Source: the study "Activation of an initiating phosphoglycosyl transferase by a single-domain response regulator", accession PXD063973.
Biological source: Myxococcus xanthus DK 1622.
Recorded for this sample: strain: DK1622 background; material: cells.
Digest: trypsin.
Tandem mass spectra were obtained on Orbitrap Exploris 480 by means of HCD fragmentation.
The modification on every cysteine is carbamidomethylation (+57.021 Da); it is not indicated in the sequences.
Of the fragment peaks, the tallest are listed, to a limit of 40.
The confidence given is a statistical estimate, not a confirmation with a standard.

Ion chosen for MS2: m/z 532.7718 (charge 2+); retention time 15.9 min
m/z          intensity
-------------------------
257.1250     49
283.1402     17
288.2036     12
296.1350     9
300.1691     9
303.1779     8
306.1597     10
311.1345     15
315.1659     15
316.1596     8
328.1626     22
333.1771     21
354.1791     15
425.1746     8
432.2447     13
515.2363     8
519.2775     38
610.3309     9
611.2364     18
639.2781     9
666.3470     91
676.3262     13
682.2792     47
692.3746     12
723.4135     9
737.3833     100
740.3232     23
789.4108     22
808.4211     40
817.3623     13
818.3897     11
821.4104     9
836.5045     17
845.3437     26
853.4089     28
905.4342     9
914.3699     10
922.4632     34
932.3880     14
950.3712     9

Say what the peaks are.
y3 +EGK 333.1771, y4 +V 432.2447, y5 +S 519.2775, y6 +F 666.3470, y7 +A 737.3833, y8 +A 808.4211, y9 +N 922.4632, b3 +AAN 257.1250, b4 +A 328.1626, y3-H2O 315.1659, y9-NH3 905.4342, b4-NH3 311.1345, a4 300.1691

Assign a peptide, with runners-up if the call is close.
{"AANAAFSVEGK": 0.99}

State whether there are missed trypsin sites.
None.

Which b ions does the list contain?
b3 and b4.

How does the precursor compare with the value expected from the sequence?
We calculate m/z 532.7722, so the error is -0.7 ppm.

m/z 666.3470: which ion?
That peak, m/z 666.3470, is y6: the last 6 residues (FSVEGK), charge 1+.